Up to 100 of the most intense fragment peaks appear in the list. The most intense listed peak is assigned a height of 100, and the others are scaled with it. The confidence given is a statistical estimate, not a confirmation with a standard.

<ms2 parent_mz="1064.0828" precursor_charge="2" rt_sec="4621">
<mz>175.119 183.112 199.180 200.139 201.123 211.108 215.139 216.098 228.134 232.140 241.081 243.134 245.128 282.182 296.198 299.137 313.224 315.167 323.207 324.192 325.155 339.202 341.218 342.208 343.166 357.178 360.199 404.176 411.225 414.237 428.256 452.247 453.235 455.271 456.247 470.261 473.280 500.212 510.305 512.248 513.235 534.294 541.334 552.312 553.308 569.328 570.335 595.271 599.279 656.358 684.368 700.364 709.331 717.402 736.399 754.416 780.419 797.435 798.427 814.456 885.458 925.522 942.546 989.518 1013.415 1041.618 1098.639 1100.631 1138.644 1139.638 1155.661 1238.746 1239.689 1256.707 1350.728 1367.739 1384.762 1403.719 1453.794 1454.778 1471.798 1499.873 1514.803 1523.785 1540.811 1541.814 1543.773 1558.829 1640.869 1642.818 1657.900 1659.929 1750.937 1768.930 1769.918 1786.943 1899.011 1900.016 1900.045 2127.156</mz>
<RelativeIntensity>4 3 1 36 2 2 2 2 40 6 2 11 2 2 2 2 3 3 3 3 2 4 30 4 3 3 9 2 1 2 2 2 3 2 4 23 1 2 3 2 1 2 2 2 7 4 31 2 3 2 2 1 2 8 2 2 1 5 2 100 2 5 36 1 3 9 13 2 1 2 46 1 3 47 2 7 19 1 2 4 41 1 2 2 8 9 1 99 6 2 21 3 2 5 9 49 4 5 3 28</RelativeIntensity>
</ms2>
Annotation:
- 175.119: y1 +R
- 232.140: y2 +G
- 360.199: y3 +Q
- 473.280: y4 +I
- 570.335: y5 +P
- 717.402: y6 +F
- 814.456: y7 +P
- 942.546: y8 +K
- 1041.618: y9 +V
- 1098.639: y10 +G
- 1155.661: y11 +G
- 1256.707: y12 +T
- 1384.762: y13 +Q
- 1471.798: y14 +S
- 736.399: y14²⁺
- 1558.829: y15 +S
- 1657.900: y16 +V
- 1786.943: y17 +E
- 1900.016: y18 +I
- 228.134: b2 +NL
- 341.218: b3 +I
- 470.261: b4 +E
- 569.328: b5 +V
- 656.358: b6 +S
- 455.271: y4-H2O
- 553.308: y5-NH3
- 797.435: y7-NH3
- 925.522: y8-NH3
- 1138.644: y11-NH3
- 1239.689: y12-NH3
- 1367.739: y13-NH3
- 684.368: y13-NH3²⁺
- 1453.794: y14-H2O
- 1454.778: y14-NH3
- 1541.814: y15-NH3
- 1640.869: y16-NH3
- 1768.930: y17-H2O
- 1769.918: y17-NH3
- 885.458: y17-NH3²⁺
- 211.108: b2-NH3
- 323.207: b3-H2O
- 324.192: b3-NH3
- 452.247: b4-H2O
- 453.235: b4-NH3
- 1540.811: b15-NH3
- 1750.937: b17-NH3
- 200.139: a2
- 313.224: a3
- 541.334: a5
- 2127.156: p
- 215.139: int(IE-CO)
- 216.098: int(SQ)
- 243.134: int(IE)
- 245.128: int(PF)
- 315.167: int(TGGV)
- 339.202: int(PIQ)
- 404.176: int(SSQT)
Peptide: NLIEVSSQTGGVKPFPIQGR, confident
Mods: none | Molecular formula: C94H155N27O29 | Calculated mass: 2126.1484 Da | Mass error: +1.2 ppm | Explained intensity: 90% | Bond coverage: 18 of 19 | Source protein: Uncharacterized protein (g.46380, A0A1B6GPX4) | Protein positions: 5-24

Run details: Sample details: organism: Cuerna striata; material: spermatostyles (pooled from several males); extract: SDS-PAGE gel slice, in-gel tryptic digest; fraction: gel slice 2. Proteins were digested with trypsin. The spectra were recorded on Orbitrap Fusion Lumos.